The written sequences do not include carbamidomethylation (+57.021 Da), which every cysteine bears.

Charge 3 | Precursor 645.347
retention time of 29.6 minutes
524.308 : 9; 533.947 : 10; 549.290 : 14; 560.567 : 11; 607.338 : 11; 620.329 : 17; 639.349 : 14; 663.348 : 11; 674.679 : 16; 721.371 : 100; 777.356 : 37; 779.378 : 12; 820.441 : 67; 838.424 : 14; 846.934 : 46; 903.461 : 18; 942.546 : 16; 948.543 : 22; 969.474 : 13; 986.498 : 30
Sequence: KIWNDTEVKVTATCIR, probability 0.99
PTMs: only the fixed ones
Chemical formula: C84H140N24O26S
Monoisotopic mass: 1933.0091 Da
Backbone bonds with an ion: 9 of 15
Precursor neutral mass: 1933.019 Da
Peaks accounted for:
524.308 : 9 [y9++]; 533.947 : 10 [n/a]; 549.290 : 14 [y4]; 560.567 : 11 [n/a]; 607.338 : 11 [b10++]; 620.329 : 17 [y5]; 639.349 : 14 [y11++]; 663.348 : 11 [n/a]; 674.679 : 16 [n/a]; 721.371 : 100 [y6]; 777.356 : 37 [n/a]; 779.378 : 12 [n/a]; 820.441 : 67 [y7]; 838.424 : 14 [y14-NH3++]; 846.934 : 46 [y14++]; 903.461 : 18 [y15++]; 942.546 : 16 [n/a]; 948.543 : 22 [y8]; 969.474 : 13 [b8-NH3]; 986.498 : 30 [b8]

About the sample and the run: Sample from Arabidopsis thaliana. The proteins had been digested by trypsin. Spectra were acquired on Q Exactive.